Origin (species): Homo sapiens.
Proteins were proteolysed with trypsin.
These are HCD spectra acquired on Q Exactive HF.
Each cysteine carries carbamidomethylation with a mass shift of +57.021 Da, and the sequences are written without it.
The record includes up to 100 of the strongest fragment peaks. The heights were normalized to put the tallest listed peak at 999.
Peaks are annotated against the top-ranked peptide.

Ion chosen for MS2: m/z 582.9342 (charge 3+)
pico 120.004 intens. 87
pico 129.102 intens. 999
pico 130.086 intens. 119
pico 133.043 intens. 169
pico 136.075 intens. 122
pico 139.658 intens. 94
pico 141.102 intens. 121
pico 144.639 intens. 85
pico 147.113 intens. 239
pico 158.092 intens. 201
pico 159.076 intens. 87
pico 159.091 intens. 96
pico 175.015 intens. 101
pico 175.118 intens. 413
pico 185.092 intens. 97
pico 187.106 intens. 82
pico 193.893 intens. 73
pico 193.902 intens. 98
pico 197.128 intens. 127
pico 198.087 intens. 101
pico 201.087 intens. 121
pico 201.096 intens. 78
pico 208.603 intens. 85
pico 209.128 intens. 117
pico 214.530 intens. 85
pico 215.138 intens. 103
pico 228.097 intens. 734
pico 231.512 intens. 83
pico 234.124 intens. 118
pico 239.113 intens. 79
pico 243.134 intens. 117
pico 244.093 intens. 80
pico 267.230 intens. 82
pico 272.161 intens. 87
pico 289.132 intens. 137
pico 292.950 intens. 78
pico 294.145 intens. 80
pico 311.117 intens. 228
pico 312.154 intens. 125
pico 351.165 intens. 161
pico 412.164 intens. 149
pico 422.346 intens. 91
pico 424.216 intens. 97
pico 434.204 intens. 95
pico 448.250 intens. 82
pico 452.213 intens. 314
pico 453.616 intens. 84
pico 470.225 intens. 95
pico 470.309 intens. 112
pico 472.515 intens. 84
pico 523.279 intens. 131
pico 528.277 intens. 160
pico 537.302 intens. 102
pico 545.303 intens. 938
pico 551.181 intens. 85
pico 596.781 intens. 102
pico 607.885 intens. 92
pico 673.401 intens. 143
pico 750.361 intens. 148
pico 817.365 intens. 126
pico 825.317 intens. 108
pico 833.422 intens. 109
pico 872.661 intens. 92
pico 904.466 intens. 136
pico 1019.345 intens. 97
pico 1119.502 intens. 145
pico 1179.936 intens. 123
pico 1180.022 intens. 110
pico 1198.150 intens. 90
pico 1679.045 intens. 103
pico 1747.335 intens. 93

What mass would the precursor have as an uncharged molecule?
The value is 1745.781 Da, the product of (m/z − 1.00728) and 3.

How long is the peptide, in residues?
Residues: 16.

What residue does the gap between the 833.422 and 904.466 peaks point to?
Taking the difference yields 71.044, in agreement with alanine (A), residue mass 71.037.

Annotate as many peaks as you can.
175.118 y1 +R | 448.250 y4 +SSV | 545.303 y5 +P | 673.401 y6 +K | 833.422 y7 +C | 904.466 y8 +A | 311.117 b2 +(ac)-MH | 412.164 b3 +T | 158.092 y1-NH3 | 528.277 y5-NH3 | 825.317 b8-H2O | 244.093 int GGE | 133.043 imm(C(cam))

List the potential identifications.
(ac)-MHTGGETSACKPSSVR
Reliability: confident